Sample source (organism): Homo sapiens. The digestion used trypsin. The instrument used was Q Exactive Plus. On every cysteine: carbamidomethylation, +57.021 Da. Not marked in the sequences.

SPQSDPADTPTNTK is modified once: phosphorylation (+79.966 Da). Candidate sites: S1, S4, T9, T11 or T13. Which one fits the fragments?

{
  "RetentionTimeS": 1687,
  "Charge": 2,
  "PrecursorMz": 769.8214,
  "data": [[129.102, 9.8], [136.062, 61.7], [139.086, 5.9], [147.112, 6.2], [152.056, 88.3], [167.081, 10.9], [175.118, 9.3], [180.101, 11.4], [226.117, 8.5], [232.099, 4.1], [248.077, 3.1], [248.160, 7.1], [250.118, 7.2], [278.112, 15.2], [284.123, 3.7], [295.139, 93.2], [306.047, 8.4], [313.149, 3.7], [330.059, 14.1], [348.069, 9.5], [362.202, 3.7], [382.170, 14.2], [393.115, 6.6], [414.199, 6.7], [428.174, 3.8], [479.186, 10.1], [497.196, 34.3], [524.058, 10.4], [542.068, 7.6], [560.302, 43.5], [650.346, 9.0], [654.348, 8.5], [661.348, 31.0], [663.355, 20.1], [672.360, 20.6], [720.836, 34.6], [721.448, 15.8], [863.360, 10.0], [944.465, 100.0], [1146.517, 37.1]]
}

Ion evidence (b3 at 393.115 and y11 at 1146.517) fits S1, not S4. y6 at 661.348, y9 at 944.465 and y11 at 1146.517 can be explained by S1 but not by T9. On the basis of y5 at 560.302, y9 at 944.465 and y11 at 1146.517, the site that fits is S1, not T11. S1 is the modified position, so the peptide reads S[+79.9663]PQSDPADTPTNTK.

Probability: 0.99
Peak assignments: 129.102 is y1-18; 147.112 is y1; 167.081 is b2-98; 226.117 is PQ internal; 248.160 is y2; 284.123 is DPA internal; 295.139 is b3-98; 313.149 is PQS internal; 362.202 is y3; 382.170 is b4-98; 393.115 is b3; 414.199 is TPTN internal; 428.174 is PQSD internal; 497.196 is b5-98; 560.302 is y5; 661.348 is y6; 720.836 is precursor-98^2; 944.465 is y9; 1146.517 is y11